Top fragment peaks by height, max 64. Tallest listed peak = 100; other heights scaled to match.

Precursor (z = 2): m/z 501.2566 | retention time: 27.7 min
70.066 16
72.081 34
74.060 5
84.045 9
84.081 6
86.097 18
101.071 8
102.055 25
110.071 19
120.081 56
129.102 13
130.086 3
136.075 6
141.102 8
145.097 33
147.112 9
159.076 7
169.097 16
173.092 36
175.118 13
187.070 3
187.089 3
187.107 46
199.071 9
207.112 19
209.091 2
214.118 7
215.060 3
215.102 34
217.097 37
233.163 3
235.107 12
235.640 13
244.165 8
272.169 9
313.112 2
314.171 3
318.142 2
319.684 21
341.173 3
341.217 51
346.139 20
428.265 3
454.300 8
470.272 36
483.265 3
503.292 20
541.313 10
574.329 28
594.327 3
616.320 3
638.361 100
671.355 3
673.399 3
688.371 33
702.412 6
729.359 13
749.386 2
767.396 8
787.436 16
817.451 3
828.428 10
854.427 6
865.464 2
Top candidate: FSEPAPTPR - very strong
Modifications: none
Calculated monoisotopic mass: 1000.4978 Da
Share of listed intensity explained: 43%
Bond coverage: 7 of 8
Protein's organism: Nasonia vitripennis
Observed mass: 1000.499 Da
Residues whose order the peaks leave open: P6-T7
Peak identities: {"70.066": "imm. P", "74.060": "imm. T", "84.045": "imm. E-H2O", "102.055": "imm. E", "120.081": "imm. F", "175.118": "y1", "207.112": "a2", "217.097": "b2-H2O", "235.107": "b2", "235.640": "y4^2", "272.169": "y2", "319.684": "y6^2", "346.139": "b3-H2O", "470.272": "y4", "541.313": "y5", "638.361": "y6", "749.386": "y7-H2O", "767.396": "y7", "854.427": "y8"}
Likely interfering peptide: TAVC(cam)DIPPK/2 at m/z 500.76, with y1 147.112, b2 173.092, y2 244.165, y3 341.217, y4 454.300, y6 729.359, y7 828.428

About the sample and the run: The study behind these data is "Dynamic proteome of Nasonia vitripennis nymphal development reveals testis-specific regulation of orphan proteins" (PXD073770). The analysed material came from Nasonia vitripennis. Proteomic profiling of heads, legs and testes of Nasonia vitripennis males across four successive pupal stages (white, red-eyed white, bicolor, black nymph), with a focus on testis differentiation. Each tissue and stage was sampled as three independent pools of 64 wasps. Protease used: trypsin. For these measurements the instrument was Q Exactive HF.